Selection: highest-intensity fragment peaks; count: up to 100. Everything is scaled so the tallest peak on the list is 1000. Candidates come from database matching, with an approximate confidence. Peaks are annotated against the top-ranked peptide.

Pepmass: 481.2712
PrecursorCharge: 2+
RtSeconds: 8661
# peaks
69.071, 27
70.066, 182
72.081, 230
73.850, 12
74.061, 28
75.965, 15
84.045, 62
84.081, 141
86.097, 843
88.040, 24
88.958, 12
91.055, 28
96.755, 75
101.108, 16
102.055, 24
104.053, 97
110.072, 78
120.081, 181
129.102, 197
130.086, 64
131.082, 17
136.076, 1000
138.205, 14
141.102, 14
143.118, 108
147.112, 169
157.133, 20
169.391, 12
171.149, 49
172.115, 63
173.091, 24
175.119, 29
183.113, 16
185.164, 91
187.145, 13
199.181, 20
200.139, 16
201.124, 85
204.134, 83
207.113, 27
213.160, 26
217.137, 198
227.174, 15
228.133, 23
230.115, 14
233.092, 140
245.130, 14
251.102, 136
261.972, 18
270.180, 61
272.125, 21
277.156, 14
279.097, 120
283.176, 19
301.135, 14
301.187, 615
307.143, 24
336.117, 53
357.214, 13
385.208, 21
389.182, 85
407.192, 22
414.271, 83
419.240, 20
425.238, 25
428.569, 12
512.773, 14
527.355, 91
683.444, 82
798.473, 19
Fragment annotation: 70.07: imm(P), 72.08: imm(V), 84.08: imm(K-NH3), 86.10: imm(L/I), 88.04: imm(D), 101.11: imm(K), 129.10: y1-H2O, 130.09: y1-NH3, 136.08: imm(Y), 147.11: y1, 185.16: internal VI-CO, 199.18: internal IL-CO, 204.13: y2, 213.16: internal VI, 227.17: internal IL, 251.10: a2, 270.18: internal GVI, 272.13: internal DGV, 279.10: b2, 283.18: y3-H2O, 301.19: y3, 336.12: b3, 385.21: internal DGVI, 414.27: y4, 527.36: y5, 683.44: y7, 798.47: y8
Plausible peptides:
#1 YDGVILPGK | near certain, 99%
Elemental formula: C45H72N10O13
Calculated mass: 960.5280 Da
Matched intensity: 71%
Protein match: Ribosomal protein L11 (TRIADDRAFT_33922, B3SDH7)
Protein positions: 159-167
Order not shown by the fragments: none

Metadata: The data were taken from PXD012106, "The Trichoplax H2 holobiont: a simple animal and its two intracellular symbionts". The analysed material came from Trichoplax sp. H2. Sample conditions: material: whole animals. enzyme=trypsin. Acquisition: HCD on Q Exactive.